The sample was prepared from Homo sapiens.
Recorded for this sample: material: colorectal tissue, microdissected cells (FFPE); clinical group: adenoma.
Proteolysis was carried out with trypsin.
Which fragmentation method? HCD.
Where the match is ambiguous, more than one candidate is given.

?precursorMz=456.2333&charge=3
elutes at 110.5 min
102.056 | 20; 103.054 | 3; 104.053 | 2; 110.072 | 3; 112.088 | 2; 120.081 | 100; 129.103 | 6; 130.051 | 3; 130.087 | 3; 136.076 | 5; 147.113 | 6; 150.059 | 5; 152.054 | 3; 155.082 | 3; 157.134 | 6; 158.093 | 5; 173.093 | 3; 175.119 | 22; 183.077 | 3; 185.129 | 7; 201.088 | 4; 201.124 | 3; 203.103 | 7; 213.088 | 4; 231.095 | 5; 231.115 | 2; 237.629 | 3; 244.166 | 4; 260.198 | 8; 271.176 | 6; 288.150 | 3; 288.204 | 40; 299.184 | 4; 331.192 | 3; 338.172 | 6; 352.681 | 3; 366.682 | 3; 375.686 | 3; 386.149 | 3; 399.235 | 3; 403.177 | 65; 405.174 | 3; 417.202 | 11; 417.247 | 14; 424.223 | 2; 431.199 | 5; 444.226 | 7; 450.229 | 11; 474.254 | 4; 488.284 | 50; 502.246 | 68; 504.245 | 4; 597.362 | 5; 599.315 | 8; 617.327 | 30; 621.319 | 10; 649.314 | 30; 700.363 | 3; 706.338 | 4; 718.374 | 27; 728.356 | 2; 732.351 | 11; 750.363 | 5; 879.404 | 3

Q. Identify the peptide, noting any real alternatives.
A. RMDVFTEAELR
ID confidence: high

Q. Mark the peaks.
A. 175.119 (y1), 288.204 (y2), 417.247 (y3), 488.284 (y4), 617.327 (y5), 718.374 (y6), 288.150 (b2), 403.177 (b3), 502.246 (b4), 649.314 (b5), 750.363 (b6), 375.686 (b6^2+), 879.404 (b7), 158.093 (y1-NH3), 271.176 (y2-NH3), 399.235 (y3-H2O), 599.315 (y5-H2O), 700.363 (y6-H2O), 424.223 (y7-H2O^2+), 386.149 (b3-NH3), 732.351 (b6-H2O), 366.682 (b6-H2O^2+), 431.199 (b7-H2O^2+), 474.254 (a4), 621.319 (a5), 450.229 (prec-H2O^3+), 173.093 (int EA-CO), 183.077 (int EA-H2O), 201.088 (int EA), 102.056 (Imm-E), 104.053 (Imm-M), 112.088 (Imm-R-NH3), 120.081 (Imm-F)

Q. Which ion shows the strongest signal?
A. You are looking at Imm-F at m/z 120.081, which corresponds to the immonium ion of phenylalanine.

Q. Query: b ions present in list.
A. b2, b3, b4, b5, b6 and b7.